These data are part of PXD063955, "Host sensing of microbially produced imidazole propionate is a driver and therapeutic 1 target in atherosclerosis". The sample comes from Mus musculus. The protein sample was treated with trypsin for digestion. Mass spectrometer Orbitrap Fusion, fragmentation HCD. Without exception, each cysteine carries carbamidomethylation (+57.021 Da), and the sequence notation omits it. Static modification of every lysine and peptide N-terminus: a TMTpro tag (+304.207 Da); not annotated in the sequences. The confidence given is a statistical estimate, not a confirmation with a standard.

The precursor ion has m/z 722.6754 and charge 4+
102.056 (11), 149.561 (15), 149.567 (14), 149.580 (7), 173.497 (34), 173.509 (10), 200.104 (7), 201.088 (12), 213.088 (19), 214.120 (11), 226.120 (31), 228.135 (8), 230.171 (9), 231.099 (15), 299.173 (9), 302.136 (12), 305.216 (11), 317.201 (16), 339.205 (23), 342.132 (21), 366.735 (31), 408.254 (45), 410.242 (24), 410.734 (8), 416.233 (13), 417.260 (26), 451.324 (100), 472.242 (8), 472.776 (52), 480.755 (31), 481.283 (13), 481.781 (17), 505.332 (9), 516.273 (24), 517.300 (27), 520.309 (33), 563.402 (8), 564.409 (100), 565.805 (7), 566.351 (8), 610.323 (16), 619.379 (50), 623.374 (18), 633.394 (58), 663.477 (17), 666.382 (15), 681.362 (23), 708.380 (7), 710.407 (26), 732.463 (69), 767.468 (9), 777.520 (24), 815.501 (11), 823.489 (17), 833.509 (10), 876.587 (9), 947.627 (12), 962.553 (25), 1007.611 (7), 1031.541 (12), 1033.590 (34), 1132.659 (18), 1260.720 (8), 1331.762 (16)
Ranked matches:
1. NTLVTEAVQAPQLAAEAVNVIK: confident
Error: +1.7 ppm
Bond coverage: 15 of 21
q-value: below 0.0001
Protein: H/ACA ribonucleoprotein complex subunit DKC1 (Dkc1, Q9ESX5)
Neutral mass: 2886.672 Da
Order not shown by the fragments: N1-T2, P11-E16
Peak assignments:
  102.056 E immonium
  299.173 internal-AVQ
  302.136 internal-TEA
  305.216 intact tag
  339.205 internal-PQL
  410.242 internal-APQL
  451.324 y(1)
  481.283 internal-PQLAA
  520.309 b(2)
  564.409 y(2)
  610.323 internal-PQLAAE
  633.394 b(3)
  663.477 y(3)
  732.463 b(4)
  777.520 y(4)
  815.501 b(5)-H2O
  833.509 b(5)
  876.587 y(5)
  947.627 y(6)
  962.553 b(6)
  1033.590 b(7)
  1132.659 b(8)
  1260.720 b(9)
  1331.762 b(10)